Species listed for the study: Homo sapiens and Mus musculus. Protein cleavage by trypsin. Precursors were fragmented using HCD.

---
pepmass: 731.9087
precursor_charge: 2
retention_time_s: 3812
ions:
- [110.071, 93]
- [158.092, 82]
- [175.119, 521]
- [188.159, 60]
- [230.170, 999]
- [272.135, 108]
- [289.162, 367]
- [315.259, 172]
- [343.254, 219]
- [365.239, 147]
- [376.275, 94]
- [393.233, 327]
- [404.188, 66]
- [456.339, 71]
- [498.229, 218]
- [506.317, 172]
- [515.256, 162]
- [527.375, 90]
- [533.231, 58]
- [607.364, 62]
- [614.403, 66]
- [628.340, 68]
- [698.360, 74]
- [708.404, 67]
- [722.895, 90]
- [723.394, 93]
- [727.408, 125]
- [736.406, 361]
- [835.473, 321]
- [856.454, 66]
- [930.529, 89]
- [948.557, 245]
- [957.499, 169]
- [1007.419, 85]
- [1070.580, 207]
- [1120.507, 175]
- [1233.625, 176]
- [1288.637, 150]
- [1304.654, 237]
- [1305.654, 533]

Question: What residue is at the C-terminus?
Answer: It is arginine (R).

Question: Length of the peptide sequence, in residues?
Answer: 10 residues in total.

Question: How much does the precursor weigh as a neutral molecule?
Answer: The expression (m/z − 1.00728) × 2 evaluates to 1461.803 Da.

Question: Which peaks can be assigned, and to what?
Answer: 175.12 [y1 +R]; 289.16 [y2 +N]; 515.26 [y4 +PE]; 628.34 [y5 +L]; 727.41 [y6 +V]; 856.45 [y7 +E]; 957.50 [y8 +T]; 1070.58 [y9 +L]; 393.23 [b1 +[TMT6plex]-Y]; 506.32 [b2 +L]; 607.36 [b3 +T]; 736.41 [b4 +E]; 835.47 [b5 +V]; 948.56 [b6 +L]; 158.09 [y1-NH3]; 272.14 [y2-NH3]; 498.23 [y4-NH3]; 365.24 [a1]; 722.90 [p-H2O^2]; 723.39 [p-NH3^2]; 230.17 [whole tag]

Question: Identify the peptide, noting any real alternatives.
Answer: [TMT6plex]-YLTEVLPENR (99%)

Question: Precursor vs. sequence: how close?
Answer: Calculated m/z: 731.9088; error: -0.1 ppm.

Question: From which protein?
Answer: Kinetochore-associated protein 1 (Kntc1, Q8C3Y4, Mus musculus), residues 391 to 400.

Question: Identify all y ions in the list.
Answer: y1, y2, y4, y5, y6, y7, y8 and y9.

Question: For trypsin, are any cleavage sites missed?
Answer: No.